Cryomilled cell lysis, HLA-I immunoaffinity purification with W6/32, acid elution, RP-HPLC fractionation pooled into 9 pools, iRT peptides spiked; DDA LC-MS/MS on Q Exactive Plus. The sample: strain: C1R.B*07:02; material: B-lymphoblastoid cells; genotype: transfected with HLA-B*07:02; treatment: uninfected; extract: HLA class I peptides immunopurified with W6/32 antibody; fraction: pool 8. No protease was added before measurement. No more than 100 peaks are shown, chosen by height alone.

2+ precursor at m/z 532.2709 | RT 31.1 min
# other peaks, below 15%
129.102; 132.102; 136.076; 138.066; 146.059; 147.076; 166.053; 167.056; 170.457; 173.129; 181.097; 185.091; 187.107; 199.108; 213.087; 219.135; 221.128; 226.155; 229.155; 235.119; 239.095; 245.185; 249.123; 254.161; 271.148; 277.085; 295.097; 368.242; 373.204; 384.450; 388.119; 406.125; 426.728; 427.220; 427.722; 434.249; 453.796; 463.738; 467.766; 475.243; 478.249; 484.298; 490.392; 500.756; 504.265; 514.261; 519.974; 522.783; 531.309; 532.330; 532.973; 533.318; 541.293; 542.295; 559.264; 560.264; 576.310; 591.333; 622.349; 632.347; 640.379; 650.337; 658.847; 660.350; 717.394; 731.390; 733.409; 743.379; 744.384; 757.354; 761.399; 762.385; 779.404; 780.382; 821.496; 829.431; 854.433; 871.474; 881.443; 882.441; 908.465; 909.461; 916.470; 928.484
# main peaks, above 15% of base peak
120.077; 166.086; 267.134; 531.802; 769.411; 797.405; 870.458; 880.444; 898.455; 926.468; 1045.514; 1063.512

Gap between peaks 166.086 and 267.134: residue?
The difference is 101.048, which corresponds to threonine (T), residue mass 101.048.

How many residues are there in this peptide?
It contains 9 residues.

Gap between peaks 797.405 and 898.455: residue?
That is a gap of 101.050, so it matches threonine (T) (residue mass 101.048).

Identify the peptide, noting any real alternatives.
  HPRTTGFTF | high

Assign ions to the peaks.
* 166.086 = y1
* 235.119 = b2
* 249.123 = y2-H2O
* 254.161 = int. PR
* 267.134 = y2
* 373.204 = b3-H2O
* 463.738 = y8++
* 475.243 = b4-NH3
* 650.337 = b6
* 660.350 = int. PRTTGF
* 769.411 = a7
* 779.404 = b7-H2O
* 780.382 = b7-NH3
* 797.405 = b7
* 829.431 = y7
* 870.458 = a8
* 880.444 = b8-H2O
* 881.443 = b8-H2O isotope
* 882.441 = b8-H2O 2nd isotope
* 898.455 = b8
* 908.465 = y8-H2O
* 909.461 = y8-H2O isotope
* 926.468 = y8

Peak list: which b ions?
b2, b6, b7 and b8.

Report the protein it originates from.
Lysocardiolipin acyltransferase 1 (LCLAT1, Q6UWP7), residues 232 to 240.

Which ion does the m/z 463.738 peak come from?
The signal at m/z 463.738 corresponds to y8++, namely the last 8 residues (PRTTGFTF), charge 2+.